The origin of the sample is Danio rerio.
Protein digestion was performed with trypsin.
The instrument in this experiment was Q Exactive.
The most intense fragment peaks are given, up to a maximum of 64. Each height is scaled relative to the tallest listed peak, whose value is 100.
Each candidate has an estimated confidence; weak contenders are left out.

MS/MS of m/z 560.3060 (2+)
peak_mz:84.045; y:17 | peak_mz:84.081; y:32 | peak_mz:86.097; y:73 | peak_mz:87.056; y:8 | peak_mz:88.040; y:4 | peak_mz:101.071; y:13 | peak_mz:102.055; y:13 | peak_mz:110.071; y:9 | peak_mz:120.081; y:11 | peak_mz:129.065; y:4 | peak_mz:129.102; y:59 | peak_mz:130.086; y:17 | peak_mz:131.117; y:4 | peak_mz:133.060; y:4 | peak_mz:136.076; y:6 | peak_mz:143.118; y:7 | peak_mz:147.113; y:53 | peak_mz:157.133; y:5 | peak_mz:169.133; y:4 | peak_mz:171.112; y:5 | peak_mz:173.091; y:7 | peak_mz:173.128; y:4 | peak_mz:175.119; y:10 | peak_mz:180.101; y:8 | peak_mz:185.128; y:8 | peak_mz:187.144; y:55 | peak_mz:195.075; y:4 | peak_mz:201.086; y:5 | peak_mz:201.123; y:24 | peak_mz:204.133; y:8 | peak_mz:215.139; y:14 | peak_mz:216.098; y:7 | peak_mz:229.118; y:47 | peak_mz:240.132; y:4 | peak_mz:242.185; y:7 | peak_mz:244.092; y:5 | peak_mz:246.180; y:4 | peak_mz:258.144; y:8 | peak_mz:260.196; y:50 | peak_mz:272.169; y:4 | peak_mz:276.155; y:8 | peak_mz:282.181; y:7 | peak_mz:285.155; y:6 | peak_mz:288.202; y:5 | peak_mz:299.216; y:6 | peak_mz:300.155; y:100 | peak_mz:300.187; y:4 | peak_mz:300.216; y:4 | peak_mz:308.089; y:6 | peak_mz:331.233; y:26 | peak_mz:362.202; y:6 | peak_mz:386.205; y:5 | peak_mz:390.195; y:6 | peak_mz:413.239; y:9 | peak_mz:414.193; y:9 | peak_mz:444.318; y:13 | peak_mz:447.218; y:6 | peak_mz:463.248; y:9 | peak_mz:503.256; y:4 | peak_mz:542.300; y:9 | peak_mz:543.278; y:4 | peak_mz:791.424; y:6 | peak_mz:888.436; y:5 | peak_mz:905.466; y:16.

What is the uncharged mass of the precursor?
Subtract 1.00728 from the m/z and multiply the result by 2: 1118.597 Da.

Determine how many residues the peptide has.
Length: 10 residues.

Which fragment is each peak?
147.113 y_1, 362.202 y_3, 463.248 y_4, 791.424 y_7, 905.466 y_8, 215.139 b_2, 129.102 y_1-H2O, 130.086 y_1-NH3, 258.144 y_2-NH3, 888.436 y_8-NH3, 187.144 a_2, 84.045 Q-NH3 immonium, 84.081 K-NH3 immonium, 86.097 L/I immonium, 87.056 N immonium, 101.071 Q immonium

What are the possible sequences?
TLNTNITSQK
Est. probability: 0.99

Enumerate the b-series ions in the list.
b2.

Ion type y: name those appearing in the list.
y1, y3, y4, y7 and y8.